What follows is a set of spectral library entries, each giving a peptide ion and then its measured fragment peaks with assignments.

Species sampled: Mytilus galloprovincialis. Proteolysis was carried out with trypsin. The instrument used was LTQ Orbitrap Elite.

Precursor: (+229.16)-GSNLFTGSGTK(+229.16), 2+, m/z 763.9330
pk 173.150 5; pk 186.153 6; pk 188.159 6; pk 230.170 73 cleaved tag;
pk 248.181 8; pk 253.242 84; pk 253.254 90; pk 255.248 100;
pk 255.261 69; pk 257.255 72; pk 259.196 7 a1; pk 259.261 75;
pk 259.274 65; pk 287.192 10 b1; pk 346.229 10 a2; pk 374.223 12 b2;
pk 376.275 13 y1; pk 445.787 7; pk 460.272 16 a3; pk 477.323 5 y2;
pk 488.267 41 b3; pk 534.345 10 y3; pk 573.356 33 a4; pk 601.351 33 b4;
pk 621.376 8 y4; pk 678.398 18 y5; pk 720.425 13 a5; pk 748.419 20 b5;
pk 779.447 21 y6; pk 849.467 8 b6; pk 906.490 7 b7; pk 926.513 11 y7;
pk 965.524 6 a8; pk 993.516 6 b8; pk 1297.684 5; pk 1351.704 5;
pk 1368.729 5; pk 1369.731 16; pk 1371.734 21; pk 1526.854 19 precursor
Probability: 0.99

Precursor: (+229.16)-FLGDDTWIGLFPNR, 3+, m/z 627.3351
pk 120.081 17 imm(F); pk 132.081 10; pk 159.092 100 imm(W); pk 175.119 11 y1;
pk 230.171 15 cleaved tag; pk 251.247 12; pk 255.261 13; pk 272.136 14 y2-NH3;
pk 306.641 9; pk 349.247 10 a1; pk 369.188 19 y3-NH3; pk 386.216 24 y3;
pk 490.321 9 b2; pk 523.827 10; pk 533.284 15 y4; pk 662.373 18 b4;
pk 703.389 48 y6; pk 708.189 9; pk 729.817 10; pk 777.398 67 b5;
pk 816.468 17 y7; pk 823.073 9; pk 878.447 16 b6; pk 887.364 9;
pk 929.461 8; pk 1017.747 11; pk 1036.515 15; pk 1052.965 13;
pk 1078.100 9; pk 1122.789 12; pk 1139.771 10; pk 1194.632 14;
pk 1205.737 11; pk 1294.656 10; pk 1361.803 11; pk 1394.834 14;
pk 1423.280 10; pk 1455.498 10; pk 1472.536 11; pk 1888.701 14
Probability: 0.99

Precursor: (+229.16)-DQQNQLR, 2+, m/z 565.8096
pk 101.070 21 imm(Q); pk 116.070 9; pk 158.092 28 y1-NH3; pk 175.119 82 y1;
pk 226.082 16; pk 230.170 35 cleaved tag; pk 243.108 17; pk 251.248 86;
pk 253.254 100; pk 257.255 89; pk 257.268 61; pk 259.262 80;
pk 261.268 93; pk 271.177 15 y2-NH3; pk 273.212 12; pk 288.203 9 y2;
pk 337.114 11; pk 345.197 46 b1; pk 354.140 15; pk 362.224 10;
pk 371.167 11 internal QQN; pk 416.261 10 y3; pk 473.256 45 b2; pk 490.283 26;
pk 513.278 15 y4-NH3; pk 530.304 9 y4; pk 573.320 14 a3; pk 601.314 55 b3;
pk 687.362 14 a4; pk 715.358 55 b4; pk 732.383 14; pk 769.395 11 y6-NH3;
pk 786.422 78 y6; pk 815.422 17 a5; pk 843.416 16 b5; pk 901.447 14;
pk 972.487 35; pk 973.486 81; pk 975.490 60; pk 1130.612 41 precursor
Probability: 0.99